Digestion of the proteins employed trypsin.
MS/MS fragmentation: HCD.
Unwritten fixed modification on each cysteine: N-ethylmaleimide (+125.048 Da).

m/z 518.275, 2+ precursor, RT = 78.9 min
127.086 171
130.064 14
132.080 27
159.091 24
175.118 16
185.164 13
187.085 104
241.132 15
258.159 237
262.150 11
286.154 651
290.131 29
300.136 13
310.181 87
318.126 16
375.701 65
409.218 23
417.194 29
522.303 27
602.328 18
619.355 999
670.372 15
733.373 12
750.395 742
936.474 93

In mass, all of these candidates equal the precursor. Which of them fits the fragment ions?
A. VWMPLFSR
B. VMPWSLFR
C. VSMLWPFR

VWMPLFSR, option A. Matches (b and y ions) = 11 for A, 3 for B and 2 for C.

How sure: confident
Ions assigned: 619.355 y5 | 750.395 y6 | 286.154 b2 | 258.159 a2 | 936.474 y7 | 310.181 y5^2 | 375.701 y6^2 | 290.131 internal WM-28 | 417.194 b3 | 522.303 y4 | 159.091 immonium W | 409.218 y3 | 602.328 y5-17 | 318.126 internal WM | 175.118 y1 | 733.373 y6-17 | 262.150 y2